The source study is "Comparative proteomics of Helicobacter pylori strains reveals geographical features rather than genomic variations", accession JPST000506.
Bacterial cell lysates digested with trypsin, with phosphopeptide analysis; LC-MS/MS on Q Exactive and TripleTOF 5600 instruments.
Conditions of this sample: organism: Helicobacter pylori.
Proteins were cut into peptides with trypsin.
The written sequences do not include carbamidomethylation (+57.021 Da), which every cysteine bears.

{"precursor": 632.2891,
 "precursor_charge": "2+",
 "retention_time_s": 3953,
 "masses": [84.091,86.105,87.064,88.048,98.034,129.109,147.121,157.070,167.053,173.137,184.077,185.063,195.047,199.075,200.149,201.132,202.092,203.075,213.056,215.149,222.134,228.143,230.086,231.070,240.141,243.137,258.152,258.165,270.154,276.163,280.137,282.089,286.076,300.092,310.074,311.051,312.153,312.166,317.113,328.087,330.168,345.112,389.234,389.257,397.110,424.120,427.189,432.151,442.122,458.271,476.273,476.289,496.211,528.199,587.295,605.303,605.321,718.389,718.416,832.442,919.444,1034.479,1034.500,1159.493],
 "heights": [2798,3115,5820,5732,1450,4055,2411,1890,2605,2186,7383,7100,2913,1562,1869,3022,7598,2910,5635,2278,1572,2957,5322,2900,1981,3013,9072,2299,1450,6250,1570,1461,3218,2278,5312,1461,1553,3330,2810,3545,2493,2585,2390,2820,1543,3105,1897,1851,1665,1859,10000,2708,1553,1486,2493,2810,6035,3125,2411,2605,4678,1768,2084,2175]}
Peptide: NDDSNLESLEK
Confidence: 99%
Mods: none; Molecular formula: C50H82N14O24; Theoretical neutral mass: 1262.5626 Da; Precursor error: +0.8 ppm; Species: Helicobacter pylori; Measured neutral mass: 1262.564 Da
Ions assigned:
a3: 317.113
y3: 389.234
y4: 476.273
y5-H2O: 587.295
y5: 605.321
y6: 718.389
y7: 832.442
y9: 1034.500